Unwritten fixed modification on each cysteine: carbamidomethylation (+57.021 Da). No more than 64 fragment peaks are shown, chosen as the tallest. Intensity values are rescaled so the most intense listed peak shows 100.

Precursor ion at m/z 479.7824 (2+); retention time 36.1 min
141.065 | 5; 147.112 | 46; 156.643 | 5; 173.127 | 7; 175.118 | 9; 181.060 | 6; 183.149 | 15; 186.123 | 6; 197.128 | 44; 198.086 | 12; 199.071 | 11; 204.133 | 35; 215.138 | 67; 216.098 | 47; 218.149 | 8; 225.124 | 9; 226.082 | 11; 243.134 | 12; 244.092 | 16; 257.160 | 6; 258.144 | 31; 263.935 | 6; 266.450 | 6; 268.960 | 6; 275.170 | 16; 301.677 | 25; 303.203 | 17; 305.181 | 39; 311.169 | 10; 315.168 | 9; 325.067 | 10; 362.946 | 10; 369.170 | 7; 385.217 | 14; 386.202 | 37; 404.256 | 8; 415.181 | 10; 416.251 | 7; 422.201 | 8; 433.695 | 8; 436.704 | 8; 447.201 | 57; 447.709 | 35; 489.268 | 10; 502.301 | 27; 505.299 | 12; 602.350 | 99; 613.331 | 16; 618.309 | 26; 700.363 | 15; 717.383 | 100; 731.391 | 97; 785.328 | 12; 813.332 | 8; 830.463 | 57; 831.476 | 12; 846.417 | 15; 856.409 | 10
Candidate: KVIEGEVGK
Estimated confidence: high
Mods: none
Precursor error: +0.8 ppm
Backbone bonds with an ion: 7 of 8
From protein: Cytochrome c biogenesis protein (B9G79_10850, A0A1Z3N979)
Residues: 188-196
Measured neutral mass: 957.550 Da
Stretches of unproven order: G5-E6
Peak annotations:
147.11	y1
186.12	y2-H2O
204.13	y2
303.20	y3
415.18	internal EGEV
489.27	y5
618.31	y6
731.39	y7
830.46	y8
Looks chimeric with: NEDPTVGTK, 2+, precursor 480.73. Ions: b2 244.09, y3 305.18, y5 505.30, y6 602.35, y8 846.42

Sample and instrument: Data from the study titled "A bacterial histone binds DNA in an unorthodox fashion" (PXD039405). Conditions of this sample: organism: Bdellovibrio bacteriovorus; material: cells; extract: whole cell extract; method: Q Exactive, HCD, 120 min gradient. The sample was digested using trypsin. Ions fragmented via HCD.